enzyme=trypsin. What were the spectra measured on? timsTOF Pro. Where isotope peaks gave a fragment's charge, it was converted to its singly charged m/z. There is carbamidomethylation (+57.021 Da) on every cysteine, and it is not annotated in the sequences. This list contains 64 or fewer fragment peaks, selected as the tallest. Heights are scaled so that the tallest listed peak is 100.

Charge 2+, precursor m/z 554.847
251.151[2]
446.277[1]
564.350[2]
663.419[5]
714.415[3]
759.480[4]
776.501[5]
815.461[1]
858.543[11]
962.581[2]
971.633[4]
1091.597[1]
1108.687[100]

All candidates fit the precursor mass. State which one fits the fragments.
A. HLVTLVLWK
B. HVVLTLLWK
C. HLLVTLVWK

The answer is A, HLVTLVLWK. Matched fragment ions of the b and y series: 9 for A, 5 for B and 6 for C.

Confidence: 99%
Peak annotations:
251.15	b2
446.28	y3
564.35	b5
663.42	b6
759.48	y6
776.50	b7
858.54	y7
962.58	b8
971.63	y8
1108.69	parent